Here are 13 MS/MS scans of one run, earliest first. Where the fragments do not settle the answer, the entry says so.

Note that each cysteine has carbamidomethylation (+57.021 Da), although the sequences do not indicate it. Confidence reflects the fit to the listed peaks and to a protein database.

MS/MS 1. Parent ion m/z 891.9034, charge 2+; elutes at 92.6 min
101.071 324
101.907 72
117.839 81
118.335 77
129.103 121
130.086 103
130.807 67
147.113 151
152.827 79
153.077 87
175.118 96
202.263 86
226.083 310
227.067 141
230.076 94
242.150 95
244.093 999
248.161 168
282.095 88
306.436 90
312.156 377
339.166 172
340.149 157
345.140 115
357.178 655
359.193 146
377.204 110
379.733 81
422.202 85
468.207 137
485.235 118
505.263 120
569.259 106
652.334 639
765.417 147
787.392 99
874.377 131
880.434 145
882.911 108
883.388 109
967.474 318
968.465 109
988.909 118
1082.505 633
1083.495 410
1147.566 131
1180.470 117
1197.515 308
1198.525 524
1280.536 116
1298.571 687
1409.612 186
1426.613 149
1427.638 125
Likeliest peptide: QDIQTDN(+0.98)SDIFQETK
Probability: 99%
Modified residues: deamidation on N7
Mass error: -1.9 ppm
Source protein: Thyroid receptor-interacting protein 11 (TRIP11, Q15643)
Order not fixed by the main ion series: Q1-D2
Assignments: 147.113 = y1, 248.161 = y2, 377.204 = y3, 505.263 = y4, 652.334 = y5, 765.417 = y6, 880.434 = y7, 967.474 = y8, 1082.505 = y9, 1197.515 = y10, 1298.571 = y11, 1426.613 = y12, 244.093 = b2, 357.178 = b3, 485.235 = b4, 129.103 = y1-H2O, 130.086 = y1-NH3, 359.193 = y3-H2O, 1409.612 = y12-NH3, 226.083 = b2-H2O, 227.067 = b2-NH3, 339.166 = b3-H2O, 340.149 = b3-NH3, 468.207 = b4-NH3, 569.259 = b5-NH3, 101.071 = a1, 882.911 = precursor-H2O++, 883.388 = precursor-NH3++, 242.150 = int. IQ, 345.140 = int. QTD

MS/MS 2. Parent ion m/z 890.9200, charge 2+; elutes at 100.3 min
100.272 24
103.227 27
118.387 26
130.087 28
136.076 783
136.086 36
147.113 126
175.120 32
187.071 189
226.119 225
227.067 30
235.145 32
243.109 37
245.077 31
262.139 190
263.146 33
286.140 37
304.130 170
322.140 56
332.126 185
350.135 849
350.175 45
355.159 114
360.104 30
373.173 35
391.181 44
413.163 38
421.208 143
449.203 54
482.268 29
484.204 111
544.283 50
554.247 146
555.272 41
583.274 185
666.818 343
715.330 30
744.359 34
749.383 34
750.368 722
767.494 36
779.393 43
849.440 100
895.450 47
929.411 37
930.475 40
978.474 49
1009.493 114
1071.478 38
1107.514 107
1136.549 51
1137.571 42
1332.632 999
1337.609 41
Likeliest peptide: EGYVPQEEVPVYEN(+0.98)K
Probability: 99%
Modified residues: deamidation on N14
Mass error: +2.9 ppm
Source protein: Partner of Y14 and mago (PYM1, Q9BRP8)
Order not fixed by the main ion series: E1-G2, P5-Q6, P10-V11
Assignments: 147.113 = y1, 262.139 = y2, 391.181 = y3, 554.247 = y4, 750.368 = y6, 849.440 = y7, 978.474 = y8, 1107.514 = y9, 1332.632 = y11, 666.818 = y11++, 187.071 = b2, 350.135 = b3, 449.203 = b4, 130.087 = y1-NH3, 373.173 = y3-H2O, 332.126 = b3-H2O, 322.140 = a3, 421.208 = a4, 226.119 = int. PQ, 227.067 = int. EN(+0.98)-H2O, 245.077 = int. EN(+0.98), 355.159 = int. PQE, 484.204 = int. PQEE, 583.274 = int. PQEEV, 136.076 = imm. Y

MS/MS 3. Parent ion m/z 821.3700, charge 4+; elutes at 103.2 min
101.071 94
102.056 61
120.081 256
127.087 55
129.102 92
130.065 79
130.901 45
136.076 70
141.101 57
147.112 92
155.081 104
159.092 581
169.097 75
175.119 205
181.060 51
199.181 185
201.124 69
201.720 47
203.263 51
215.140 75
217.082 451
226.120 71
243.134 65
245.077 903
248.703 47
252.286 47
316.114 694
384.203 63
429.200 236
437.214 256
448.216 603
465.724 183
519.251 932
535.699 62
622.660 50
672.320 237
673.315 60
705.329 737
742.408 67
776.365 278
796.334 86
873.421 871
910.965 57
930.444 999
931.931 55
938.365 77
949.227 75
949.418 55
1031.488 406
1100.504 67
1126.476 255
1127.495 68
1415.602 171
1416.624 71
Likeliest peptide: DEALEDEDNKKDDGISFSNQTGPAWAGSER selected as M+1
Probability: 75%
Competing matches: DEALEDEDN(+0.98)KKDDGISFSNQTGPAWAGSER - 10%; something unlisted - 15%
Source protein: Eukaryotic translation initiation factor 2 subunit 2 (EIF2S2, P20042)
Assignments under the best match: 175.119 = y1, 448.216 = y4, 519.251 = y5, 705.329 = y6, 776.365 = y7, 873.421 = y8, 437.214 = y8++, 930.444 = y9, 465.724 = y9++, 1031.488 = y10, 245.077 = b2, 316.114 = b3, 429.200 = b4, 931.931 = y18-NH3++, 217.082 = a2, 127.087 = int. GP-CO, 141.101 = int. PA-CO, 155.081 = int. GP, 169.097 = int. PA, 201.124 = int. IS, 215.140 = int. LE-CO, 226.120 = int. GPA, 243.134 = int. LE, 101.071 = imm. Q, 102.056 = imm. E, 120.081 = imm. F, 159.092 = imm. W

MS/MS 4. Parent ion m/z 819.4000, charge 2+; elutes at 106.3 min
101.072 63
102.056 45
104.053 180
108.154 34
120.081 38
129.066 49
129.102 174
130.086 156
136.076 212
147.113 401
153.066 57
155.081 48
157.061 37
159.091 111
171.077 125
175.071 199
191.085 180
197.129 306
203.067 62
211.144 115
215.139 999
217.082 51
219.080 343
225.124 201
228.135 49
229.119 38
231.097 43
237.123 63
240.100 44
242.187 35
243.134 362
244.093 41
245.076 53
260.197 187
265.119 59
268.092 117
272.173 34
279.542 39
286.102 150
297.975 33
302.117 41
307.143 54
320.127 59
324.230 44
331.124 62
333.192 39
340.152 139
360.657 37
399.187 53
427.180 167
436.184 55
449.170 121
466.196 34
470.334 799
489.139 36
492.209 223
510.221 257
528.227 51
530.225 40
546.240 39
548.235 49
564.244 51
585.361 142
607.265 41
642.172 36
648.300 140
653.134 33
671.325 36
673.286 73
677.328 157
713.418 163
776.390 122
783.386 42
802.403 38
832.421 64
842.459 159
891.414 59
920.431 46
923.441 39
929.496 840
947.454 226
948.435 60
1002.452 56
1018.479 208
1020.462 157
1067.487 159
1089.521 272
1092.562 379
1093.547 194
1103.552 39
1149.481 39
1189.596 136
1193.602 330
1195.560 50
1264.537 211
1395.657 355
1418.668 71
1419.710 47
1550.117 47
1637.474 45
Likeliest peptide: ELN(+0.98)STYSEQDPLLK
Probability: 99%
Modified residues: deamidation on N3
Mass error: +1.4 ppm
Source protein: Small subunit processome component 20 homolog (UTP20, O75691)
Order not fixed by the main ion series: E1-L2, N3-S4, P11-L12
Assignments: 147.113 = y1, 260.197 = y2, 470.334 = y4, 585.361 = y5, 713.418 = y6, 842.459 = y7, 929.496 = y8, 1092.562 = y9, 1193.602 = y10, 1395.657 = y12, 243.134 = b2, 546.240 = b5, 129.102 = y1-H2O, 130.086 = y1-NH3, 242.187 = y2-H2O, 225.124 = b2-H2O, 340.152 = b3-H2O, 427.180 = b4-H2O, 528.227 = b5-H2O, 102.056 = a1, 215.139 = a2, 175.071 = int. N(+0.98)S-CO, 203.067 = int. N(+0.98)S, 211.144 = int. PL, 217.082 = int. SE, 229.119 = int. LN(+0.98), 237.123 = int. TY-CO, 244.093 = int. QD, 265.119 = int. TY, 324.230 = int. PLL, 101.072 = imm. Q, 136.076 = imm. Y

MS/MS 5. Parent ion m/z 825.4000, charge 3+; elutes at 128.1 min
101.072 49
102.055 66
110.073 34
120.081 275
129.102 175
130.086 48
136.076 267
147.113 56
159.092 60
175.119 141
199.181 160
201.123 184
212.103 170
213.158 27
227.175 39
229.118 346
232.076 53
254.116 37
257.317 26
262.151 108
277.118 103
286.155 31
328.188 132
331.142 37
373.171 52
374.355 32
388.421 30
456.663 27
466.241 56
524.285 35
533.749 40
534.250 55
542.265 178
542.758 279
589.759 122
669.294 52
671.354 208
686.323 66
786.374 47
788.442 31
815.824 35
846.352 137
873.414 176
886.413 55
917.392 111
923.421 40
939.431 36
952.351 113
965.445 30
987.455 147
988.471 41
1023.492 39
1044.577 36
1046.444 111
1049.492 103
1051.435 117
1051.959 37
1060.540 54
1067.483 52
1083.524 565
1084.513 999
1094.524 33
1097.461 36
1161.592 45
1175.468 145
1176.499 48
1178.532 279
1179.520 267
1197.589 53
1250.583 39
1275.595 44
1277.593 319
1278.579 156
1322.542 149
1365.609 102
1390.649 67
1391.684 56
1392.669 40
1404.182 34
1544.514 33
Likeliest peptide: IIDKEGDDYEVIPNSN(+0.98)FYVSR
Probability: 99%
Modified residues: deamidation on N16
Mass error: +5.4 ppm
Source protein: Structural maintenance of chromosomes protein 4 (SMC4, Q9NTJ3)
Order not fixed by the main ion series: D3-D8, Y18-V19
Assignments: 175.119 = y1, 262.151 = y2, 524.285 = y4, 671.354 = y5, 786.374 = y6, 873.414 = y7, 987.455 = y8, 1084.513 = y9, 542.758 = y9++, 1197.589 = y10, 227.175 = b2, 886.413 = b8, 1049.492 = b9, 1178.532 = b10, 589.759 = b10++, 1277.593 = b11, 1067.483 = y9-NH3, 533.749 = y9-H2O++, 534.250 = y9-NH3++, 199.181 = a2, 201.123 = int. ID-CO, 212.103 = int. PN, 213.158 = int. VI, 229.118 = int. ID, 373.171 = int. DKE, 102.055 = imm. E, 120.081 = imm. F, 136.076 = imm. Y

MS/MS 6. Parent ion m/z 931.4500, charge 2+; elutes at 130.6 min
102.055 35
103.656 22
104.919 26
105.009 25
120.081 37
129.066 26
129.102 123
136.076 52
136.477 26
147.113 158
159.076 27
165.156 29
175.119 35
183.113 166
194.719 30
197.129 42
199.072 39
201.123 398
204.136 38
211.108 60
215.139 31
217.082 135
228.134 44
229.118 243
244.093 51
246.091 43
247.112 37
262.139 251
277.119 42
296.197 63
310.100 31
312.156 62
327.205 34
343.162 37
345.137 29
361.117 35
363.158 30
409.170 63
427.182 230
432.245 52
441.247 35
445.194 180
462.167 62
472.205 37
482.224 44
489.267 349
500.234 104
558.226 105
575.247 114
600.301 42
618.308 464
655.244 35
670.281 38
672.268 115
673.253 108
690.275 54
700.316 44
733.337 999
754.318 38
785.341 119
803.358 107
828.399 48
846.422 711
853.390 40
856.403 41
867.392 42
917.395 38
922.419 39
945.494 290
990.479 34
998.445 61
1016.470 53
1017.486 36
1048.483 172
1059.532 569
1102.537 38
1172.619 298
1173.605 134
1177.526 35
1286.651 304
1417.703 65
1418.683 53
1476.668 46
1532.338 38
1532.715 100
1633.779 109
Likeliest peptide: EVTDMNLNVIN(+0.98)EGGIDK
Probability: 99%
Modified residues: deamidation on N11
Mass error: +4.3 ppm
Source protein: Protein Niban 2 (NIBAN2, Q96TA1)
Order not fixed by the main ion series: E1-V2, G14-I15
Assignments: 147.113 = y1, 262.139 = y2, 432.245 = y4, 489.267 = y5, 618.308 = y6, 733.337 = y7, 846.422 = y8, 945.494 = y9, 1059.532 = y10, 1172.619 = y11, 1286.651 = y12, 1417.703 = y13, 1532.715 = y14, 1633.779 = y15, 229.118 = b2, 445.194 = b4, 690.275 = b6, 803.358 = b7, 917.395 = b8, 1016.470 = b9, 129.102 = y1-H2O, 600.301 = y6-H2O, 828.399 = y8-H2O, 211.108 = b2-H2O, 312.156 = b3-H2O, 427.182 = b4-H2O, 558.226 = b5-H2O, 672.268 = b6-H2O, 673.253 = b6-NH3, 785.341 = b7-H2O, 102.055 = a1, 201.123 = a2, 199.072 = int. TD-H2O, 217.082 = int. TD, 228.134 = int. NL, 244.093 = int. EGG, 246.091 = int. MN, 327.205 = int. LNV, 343.162 = int. GGID, 361.117 = int. DMN, 441.247 = int. NLNV, 462.167 = int. TDMN

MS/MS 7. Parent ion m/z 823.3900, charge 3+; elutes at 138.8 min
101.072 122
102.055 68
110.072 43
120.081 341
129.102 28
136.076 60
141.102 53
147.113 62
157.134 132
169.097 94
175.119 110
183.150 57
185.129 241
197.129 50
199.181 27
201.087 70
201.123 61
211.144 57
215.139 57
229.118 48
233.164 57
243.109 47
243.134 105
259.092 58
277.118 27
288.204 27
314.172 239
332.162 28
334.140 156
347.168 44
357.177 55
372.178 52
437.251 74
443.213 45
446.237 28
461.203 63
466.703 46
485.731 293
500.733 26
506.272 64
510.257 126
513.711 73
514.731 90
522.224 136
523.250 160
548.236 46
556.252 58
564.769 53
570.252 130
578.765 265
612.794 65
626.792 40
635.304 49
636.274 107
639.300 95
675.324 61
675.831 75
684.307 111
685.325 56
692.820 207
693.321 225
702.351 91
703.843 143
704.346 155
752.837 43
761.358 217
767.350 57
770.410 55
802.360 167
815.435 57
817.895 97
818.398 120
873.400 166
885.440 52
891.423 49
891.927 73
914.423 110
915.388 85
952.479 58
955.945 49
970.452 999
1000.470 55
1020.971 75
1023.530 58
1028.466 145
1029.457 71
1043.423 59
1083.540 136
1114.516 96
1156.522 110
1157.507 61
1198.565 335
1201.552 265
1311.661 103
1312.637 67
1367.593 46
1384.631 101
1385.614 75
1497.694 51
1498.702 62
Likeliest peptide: LPSAHTCFNQLDLPAYESFEK selected as M+1
Probability: 90%
Modified residues: only the fixed ones
Source protein: E3 ubiquitin-protein ligase HUWE1 (HUWE1, Q7Z6Z7)
Order not fixed by the main ion series: L1-P2, S3-H5, T6-C7, S18-E20
Assignments: 147.113 = y1, 510.257 = y4, 639.300 = y5, 802.360 = y6, 873.400 = y7, 970.452 = y8, 485.731 = y8++, 1083.540 = y9, 1198.565 = y10, 1311.661 = y11, 211.144 = b2, 506.272 = b5, 767.350 = b7, 914.423 = b8, 1028.466 = b9, 514.731 = b9++, 1156.522 = b10, 578.765 = b10++, 635.304 = b11++, 1384.631 = b12, 692.820 = b12++, 129.102 = y1-H2O, 570.252 = b10-NH3++, 626.792 = b11-NH3++, 684.307 = b12-NH3++, 183.150 = a2, 1000.470 = a9, 141.102 = int. PA-CO, 169.097 = int. PA, 201.123 = int. LD-CO, 229.118 = int. LD, 243.109 = int. NQ, 277.118 = int. FE, 332.162 = int. PAY, 357.177 = int. QLD, 461.203 = int. PAYE, 548.236 = int. PAYES, 101.072 = imm. Q, 102.055 = imm. E, 110.072 = imm. H, 120.081 = imm. F, 136.076 = imm. Y, 693.321 = b12++ isotope

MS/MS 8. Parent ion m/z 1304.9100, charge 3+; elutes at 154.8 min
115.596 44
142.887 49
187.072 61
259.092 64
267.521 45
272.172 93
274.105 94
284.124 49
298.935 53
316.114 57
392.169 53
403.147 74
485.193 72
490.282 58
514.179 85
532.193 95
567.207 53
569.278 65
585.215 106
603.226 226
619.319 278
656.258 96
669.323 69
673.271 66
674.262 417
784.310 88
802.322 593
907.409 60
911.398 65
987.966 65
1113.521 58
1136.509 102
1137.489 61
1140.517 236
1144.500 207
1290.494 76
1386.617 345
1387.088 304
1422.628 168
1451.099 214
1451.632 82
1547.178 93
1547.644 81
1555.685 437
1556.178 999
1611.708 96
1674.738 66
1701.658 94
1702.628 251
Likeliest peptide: SGEEEAAQPLGAPEEEPTDGQDASSHCLWVDEFAPR selected as M+1
Probability: 90%
Modified residues: only the fixed ones
Source protein: Chromosome transmission fidelity protein 18 homolog (CHTF18, Q8WVB6)
Order not fixed by the main ion series: S1-E3, P9-A12, P13-E16, P17-D22, A23-D31, F33-A34, P35-R36
Assignments: 272.172 = y2, 490.282 = y4, 619.319 = y5, 1674.738 = y14, 1144.500 = y20++, 1386.617 = y24++, 1555.685 = y28++, 274.105 = b3, 403.147 = b4, 532.193 = b5, 603.226 = b6, 674.262 = b7, 802.322 = b8, 1140.517 = b12, 1547.178 = y28-NH3++, 514.179 = b5-H2O, 585.215 = b6-H2O, 656.258 = b7-H2O, 784.310 = b8-H2O, 187.072 = int. GE, 259.092 = int. EE, 316.114 = int. GEE, 1556.178 = y28++ isotope

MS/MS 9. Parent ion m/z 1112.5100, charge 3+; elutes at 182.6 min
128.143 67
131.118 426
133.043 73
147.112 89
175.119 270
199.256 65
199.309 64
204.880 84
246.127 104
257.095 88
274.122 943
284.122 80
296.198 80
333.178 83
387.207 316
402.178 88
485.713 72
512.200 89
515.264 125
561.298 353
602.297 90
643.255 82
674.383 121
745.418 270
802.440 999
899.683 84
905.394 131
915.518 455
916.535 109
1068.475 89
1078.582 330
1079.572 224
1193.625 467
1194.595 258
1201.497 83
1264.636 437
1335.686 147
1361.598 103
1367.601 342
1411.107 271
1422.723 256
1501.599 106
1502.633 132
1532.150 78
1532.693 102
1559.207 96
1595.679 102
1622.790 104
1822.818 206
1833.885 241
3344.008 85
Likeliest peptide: LCLQSPENDHCFPDAQSAADYLGALSAVER selected as M+1
Probability: 60%
Competing matches: LCLQSPEN(+0.98)DHCFPDAQSAADYLGALSAVER - 15%; LCLQSPENDHCFPDAQ(+0.98)SAADYLGALSAVER - 15%
Source protein: Neurogenic locus notch homolog protein 3 (NOTCH3, Q9UM47)
Assignments under the best match: 175.119 = y1, 561.298 = y5, 674.383 = y6, 745.418 = y7, 802.440 = y8, 915.518 = y9, 1078.582 = y10, 1193.625 = y11, 1264.636 = y12, 1335.686 = y13, 1422.723 = y14, 1833.885 = y18, 274.122 = b2, 387.207 = b3, 515.264 = b4, 602.297 = b5, 1501.599 = b12, 1201.497 = b21-H2O++, 246.127 = a2, 284.122 = int. PDA, 402.178 = int. CLQ, 133.043 = imm. C(cam)

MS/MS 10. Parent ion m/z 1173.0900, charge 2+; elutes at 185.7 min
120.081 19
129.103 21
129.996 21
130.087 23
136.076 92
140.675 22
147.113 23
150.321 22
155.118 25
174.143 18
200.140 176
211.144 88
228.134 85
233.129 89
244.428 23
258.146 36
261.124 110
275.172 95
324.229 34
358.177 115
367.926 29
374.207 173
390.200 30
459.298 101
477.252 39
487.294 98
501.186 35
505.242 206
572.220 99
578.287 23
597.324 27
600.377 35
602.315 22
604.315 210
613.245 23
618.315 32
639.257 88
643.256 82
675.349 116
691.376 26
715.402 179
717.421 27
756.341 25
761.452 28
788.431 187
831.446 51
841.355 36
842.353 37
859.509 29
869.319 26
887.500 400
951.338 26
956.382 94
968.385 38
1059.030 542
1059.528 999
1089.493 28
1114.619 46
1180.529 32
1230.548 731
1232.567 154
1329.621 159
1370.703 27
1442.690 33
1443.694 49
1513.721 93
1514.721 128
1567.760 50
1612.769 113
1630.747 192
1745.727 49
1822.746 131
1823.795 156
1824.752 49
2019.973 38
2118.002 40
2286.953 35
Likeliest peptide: NIPPYFVALVPQEEELDDQK selected as M+1
Probability: 90%
Modified residues: none
Source protein: X-ray repair cross-complementing protein 6 (XRCC6, P12956)
Order not fixed by the main ion series: N1-I2, P4-V7, P11-E15, L16-D17
Assignments: 147.113 = y1, 275.172 = y2, 390.200 = y3, 618.315 = y5, 1230.548 = y10, 1329.621 = y11, 1442.690 = y12, 1513.721 = y13, 2019.973 = y17, 1059.030 = y18++, 228.134 = b2, 831.446 = b7, 1114.619 = b10, 129.103 = y1-H2O, 130.087 = y1-NH3, 258.146 = y2-NH3, 200.140 = a2, 358.177 = int. PPY, 505.242 = int. PPYF, 604.315 = int. PPYFV, 613.245 = int. PQEEE, 675.349 = int. PPYFVA, 120.081 = imm. F, 136.076 = imm. Y, 1059.528 = y18++ isotope, 1443.694 = y12 isotope, 1514.721 = y13 isotope

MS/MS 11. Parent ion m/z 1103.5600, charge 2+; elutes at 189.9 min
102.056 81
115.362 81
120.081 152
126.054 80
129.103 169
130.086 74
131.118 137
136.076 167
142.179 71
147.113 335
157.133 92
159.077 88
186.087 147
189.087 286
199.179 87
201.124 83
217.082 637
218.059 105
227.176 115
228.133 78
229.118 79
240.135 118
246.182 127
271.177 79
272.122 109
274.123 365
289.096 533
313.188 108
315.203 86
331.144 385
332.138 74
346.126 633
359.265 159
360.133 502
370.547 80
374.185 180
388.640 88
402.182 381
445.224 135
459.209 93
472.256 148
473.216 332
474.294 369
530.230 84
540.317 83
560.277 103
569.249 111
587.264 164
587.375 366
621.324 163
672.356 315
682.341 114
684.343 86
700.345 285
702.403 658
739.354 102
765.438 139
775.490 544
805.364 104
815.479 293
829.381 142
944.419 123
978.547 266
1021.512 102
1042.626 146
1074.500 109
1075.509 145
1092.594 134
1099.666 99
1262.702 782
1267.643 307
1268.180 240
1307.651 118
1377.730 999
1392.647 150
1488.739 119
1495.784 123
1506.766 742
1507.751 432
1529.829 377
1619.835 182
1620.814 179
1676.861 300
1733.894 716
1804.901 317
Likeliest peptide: LCGAAGGLEN(+0.98)GLNYIDLDLVK
Probability: 99%
Modified residues: deamidation on N10
Mass error: +3.0 ppm
Source protein: Insulin receptor substrate 1 (IRS1, P35568)
Order not fixed by the main ion series: L1-C2, G11-L12
Assignments: 147.113 = y1, 246.182 = y2, 359.265 = y3, 474.294 = y4, 587.375 = y5, 702.403 = y6, 815.479 = y7, 978.547 = y8, 1092.594 = y9, 1262.702 = y11, 1377.730 = y12, 1506.766 = y13, 1619.835 = y14, 1676.861 = y15, 1733.894 = y16, 1804.901 = y17, 274.123 = b2, 331.144 = b3, 402.182 = b4, 473.216 = b5, 530.230 = b6, 587.264 = b7, 700.345 = b8, 829.381 = b9, 944.419 = b10, 129.103 = y1-H2O, 130.086 = y1-NH3, 1488.739 = y13-H2O, 569.249 = b7-H2O, 682.341 = b8-H2O, 374.185 = a4, 445.224 = a5, 186.087 = int. AGG, 201.124 = int. ID-CO, 218.059 = int. CG, 228.133 = int. LN, 229.118 = int. ID, 289.096 = int. CGA, 360.133 = int. CGAA, 102.056 = imm. E, 136.076 = imm. Y

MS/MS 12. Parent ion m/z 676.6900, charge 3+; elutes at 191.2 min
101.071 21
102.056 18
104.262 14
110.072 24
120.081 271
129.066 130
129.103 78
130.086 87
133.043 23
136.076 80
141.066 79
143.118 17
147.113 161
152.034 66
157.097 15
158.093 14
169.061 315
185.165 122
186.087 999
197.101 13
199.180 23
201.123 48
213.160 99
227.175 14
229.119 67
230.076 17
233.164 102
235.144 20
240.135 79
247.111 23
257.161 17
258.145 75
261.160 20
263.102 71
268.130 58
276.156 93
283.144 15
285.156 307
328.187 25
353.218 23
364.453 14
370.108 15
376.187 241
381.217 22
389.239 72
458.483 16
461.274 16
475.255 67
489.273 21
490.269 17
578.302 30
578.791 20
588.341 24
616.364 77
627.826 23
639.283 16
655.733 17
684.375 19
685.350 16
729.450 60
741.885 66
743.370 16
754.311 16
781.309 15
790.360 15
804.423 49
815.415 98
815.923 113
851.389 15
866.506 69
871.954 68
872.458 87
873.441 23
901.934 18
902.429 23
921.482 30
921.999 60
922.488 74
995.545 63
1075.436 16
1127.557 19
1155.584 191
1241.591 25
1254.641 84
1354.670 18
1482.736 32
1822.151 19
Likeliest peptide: GQVLFDLVCEHLNLLEK selected as M+1
Probability: 90%
Modified residues: only the fixed ones
Source protein: Band 4.1-like protein 1 (EPB41L1, Q9H4G0)
Order not fixed by the main ion series: G1-Q2, N13-L14
Assignments: 147.113 = y1, 276.156 = y2, 389.239 = y3, 616.364 = y5, 729.450 = y6, 866.506 = y7, 995.545 = y8, 1155.584 = y9, 578.302 = y9++, 1254.641 = y10, 627.826 = y10++, 684.375 = y11++, 1482.736 = y12, 741.885 = y12++, 815.415 = y13++, 871.954 = y14++, 921.482 = y15++, 186.087 = b2, 285.156 = b3, 129.103 = y1-H2O, 130.086 = y1-NH3, 258.145 = y2-H2O, 489.273 = y8-H2O++, 169.061 = b2-NH3, 268.130 = b3-NH3, 381.217 = b4-NH3, 158.093 = a2, 257.161 = a3, 185.165 = int. VL-CO, 199.180 = int. LL-CO, 201.123 = int. DL-CO, 213.160 = int. VL, 227.175 = int. LL, 229.119 = int. DL, 233.164 = int. LF-CO, 261.160 = int. LF, 263.102 = int. FD, 328.187 = int. DLV, 376.187 = int. LFD, 475.255 = int. VLFD, 101.071 = imm. Q, 102.056 = imm. E, 110.072 = imm. H, 120.081 = imm. F, 133.043 = imm. C(cam), 815.923 = y13++ isotope, 872.458 = y14++ isotope

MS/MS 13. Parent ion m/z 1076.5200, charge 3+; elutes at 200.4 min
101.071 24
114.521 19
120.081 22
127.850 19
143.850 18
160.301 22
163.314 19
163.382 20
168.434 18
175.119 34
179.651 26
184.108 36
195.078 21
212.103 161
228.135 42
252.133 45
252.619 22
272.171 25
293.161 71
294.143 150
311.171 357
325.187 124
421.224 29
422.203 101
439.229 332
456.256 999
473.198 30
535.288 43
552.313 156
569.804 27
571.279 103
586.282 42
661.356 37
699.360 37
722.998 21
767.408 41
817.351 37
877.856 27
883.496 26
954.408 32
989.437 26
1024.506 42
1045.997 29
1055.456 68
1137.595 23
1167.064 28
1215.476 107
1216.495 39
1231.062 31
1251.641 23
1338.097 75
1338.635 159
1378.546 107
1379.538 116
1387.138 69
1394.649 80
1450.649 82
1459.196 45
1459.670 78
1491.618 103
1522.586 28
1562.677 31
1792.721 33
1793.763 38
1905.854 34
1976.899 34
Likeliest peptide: NPVQISQEQLLALETALYCTHMDDPSPR selected as M+1
Probability: 80%
Competing matches: NPVQISQEQ(+0.98)LLALETALYCTHMDDPSPR - 10%
Deamidation and a 13C precursor both add about 1 Da.
Source protein: Carbonic anhydrase 12 (CA12, O43570)
Assignments under the best match: 175.119 = y1, 272.171 = y2, 456.256 = y4, 571.279 = y5, 817.351 = y7, 954.408 = y8, 1055.456 = y9, 1215.476 = y10, 1378.546 = y11, 1491.618 = y12, 1562.677 = y13, 1905.854 = y16, 1976.899 = y17, 1394.649 = y24++, 212.103 = b2, 311.171 = b3, 439.229 = b4, 552.313 = b5, 767.408 = b7, 1024.506 = b9, 1137.595 = b10, 195.078 = b2-NH3, 293.161 = b3-H2O, 294.143 = b3-NH3, 421.224 = b4-H2O, 422.203 = b4-NH3, 535.288 = b5-NH3, 184.108 = a2, 228.135 = int. VQ, 325.187 = int. PVQ, 473.198 = int. SQEQ, 101.071 = imm. Q, 1379.538 = y11 isotope

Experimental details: Source organism: Homo sapiens. Digestion of the proteins employed trypsin. The method of fragmentation was HCD.